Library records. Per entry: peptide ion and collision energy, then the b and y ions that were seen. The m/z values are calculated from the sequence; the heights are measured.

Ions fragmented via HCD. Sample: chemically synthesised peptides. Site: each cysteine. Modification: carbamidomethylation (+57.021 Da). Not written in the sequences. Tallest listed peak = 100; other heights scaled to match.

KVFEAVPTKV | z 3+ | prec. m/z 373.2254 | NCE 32
118.086 5 y1
222.644 38 y4^2
228.171 6 b2
246.181 73 y2
252.644 1 b4^2
347.229 36 y3
375.239 8 b3
444.282 100 y4
504.282 20 b4
543.350 2 y5
575.319 59 b5
674.387 2 b6

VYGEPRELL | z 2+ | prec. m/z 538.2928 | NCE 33
132.102 2 y1
245.186 1 y2
263.139 10 b2
314.195 1 y5^2
320.160 6 b3
449.203 1 b4
488.759 1 y8^2
530.330 1 y4
627.382 63 y5
756.425 4 y6
813.446 100 y7
831.400 1 b7
944.484 1 b8
976.510 33 y8

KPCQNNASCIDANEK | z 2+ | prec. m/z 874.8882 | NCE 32
147.113 35 y1
226.155 25 b2
276.155 37 y2
386.186 11 b3
390.198 51 y3
461.235 100 y4
576.262 66 y5
644.774 15 b11^2
689.346 13 y6
801.835 12 b14^2
810.841 35 y14^2
813.367 25 b7
849.377 23 y7
900.399 27 b8
936.409 34 y8
1007.446 15 y9
1060.430 34 b9
1121.489 16 y10
1173.514 22 b10
1235.532 22 y11
1288.541 34 b11
1359.578 19 b12
1363.591 11 y12
1473.621 19 b13
1523.621 9 y13
1620.674 19 y14

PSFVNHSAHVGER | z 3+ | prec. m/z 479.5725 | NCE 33
175.119 71 y1
185.092 67 b2
299.159 12 y5^2
332.160 13 b3
341.669 10 b6^2
361.183 41 y3
378.193 9 y7^2
446.723 35 y8^2
460.251 38 y4
489.233 10 b9^2
503.744 51 y9^2
545.272 33 b5
553.279 41 y10^2
597.310 47 y5
626.813 47 y11^2
668.347 51 y6
670.329 100 y12^2
755.379 85 y7
892.438 35 y8
1006.481 21 y9

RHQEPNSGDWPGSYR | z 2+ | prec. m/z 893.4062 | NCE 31
175.119 12 y1
511.226 4 b9^2
551.268 18 b4
579.289 10 y5
765.368 100 y6
815.356 10 y14^2
849.396 6 b7
1021.445 90 b9
1207.524 12 b10
1235.544 14 y11
1364.587 4 y12
1611.693 4 b14
1629.704 7 y14

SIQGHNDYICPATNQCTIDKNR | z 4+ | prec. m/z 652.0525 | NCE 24
175.119 1 y1
201.123 3 b2
209.132 1 y3^2
289.162 1 y2
329.182 1 b3
376.670 1 b7^2
417.257 2 y3
458.201 5 b8^2
473.233 13 y12^3
514.743 3 b9^2
517.756 1 y8^2
523.262 2 b5
526.577 12 y13^3
532.284 1 y4
564.271 1 y14^3
574.777 2 y9^2
594.759 4 b10^2
625.301 6 y10^2
637.305 1 b6
643.285 2 b11^2
645.368 1 y5
660.820 5 y11^2
709.346 100 y12^2
740.669 1 y18^3
746.416 1 y6
752.332 2 b7
759.676 2 y19^3
789.362 28 y13^2
802.362 4 y20^3
845.904 2 y14^2
906.446 1 y7
915.396 16 b8
927.435 1 y15^2
1028.480 16 b9
1148.548 1 y9
1188.510 2 b10